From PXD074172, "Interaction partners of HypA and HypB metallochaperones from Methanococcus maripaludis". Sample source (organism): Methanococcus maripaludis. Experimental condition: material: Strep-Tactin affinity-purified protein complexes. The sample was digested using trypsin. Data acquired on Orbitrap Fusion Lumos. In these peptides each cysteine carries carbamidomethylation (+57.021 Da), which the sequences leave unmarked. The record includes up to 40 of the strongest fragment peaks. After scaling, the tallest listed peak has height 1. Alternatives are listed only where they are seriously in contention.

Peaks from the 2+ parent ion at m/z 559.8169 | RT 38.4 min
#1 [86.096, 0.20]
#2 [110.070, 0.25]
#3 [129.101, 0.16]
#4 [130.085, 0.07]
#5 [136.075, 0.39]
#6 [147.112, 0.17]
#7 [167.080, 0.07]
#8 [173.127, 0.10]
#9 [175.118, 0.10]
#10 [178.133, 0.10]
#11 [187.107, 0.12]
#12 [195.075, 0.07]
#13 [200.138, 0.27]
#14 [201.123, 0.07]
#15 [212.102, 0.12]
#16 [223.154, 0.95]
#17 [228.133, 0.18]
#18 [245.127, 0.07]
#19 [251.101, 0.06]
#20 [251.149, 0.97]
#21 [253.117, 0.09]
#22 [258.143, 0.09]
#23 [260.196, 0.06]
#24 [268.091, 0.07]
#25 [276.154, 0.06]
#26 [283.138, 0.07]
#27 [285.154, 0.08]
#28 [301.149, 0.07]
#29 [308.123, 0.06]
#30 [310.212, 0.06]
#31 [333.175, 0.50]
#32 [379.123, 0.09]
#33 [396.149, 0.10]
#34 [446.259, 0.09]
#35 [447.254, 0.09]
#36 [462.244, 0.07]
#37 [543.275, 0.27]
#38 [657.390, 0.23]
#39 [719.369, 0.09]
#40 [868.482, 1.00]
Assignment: HLPNPLTAQK [fairly confident]
Modified residues: none | Formula: C50H83N15O14 | Calculated monoisotopic mass: 1117.6244 Da | Error: -4.6 ppm | Matched intensity: 58% | Cleavages seen: 4 of 9 | Source protein: Elongation factor 2 (fusA, Q6LXI2) | Location: 255-264
Fragment matches:
86.096 imm. L/I
110.070 imm. H
129.101 y1-H2O
130.085 y1-NH3
147.112 y1
212.102 PN internal
223.154 a2
251.149 b2
258.143 y2-NH3
283.138 TAQ-H2O internal
301.149 TAQ internal
447.254 y4
462.244 b4
657.390 y6
868.482 y8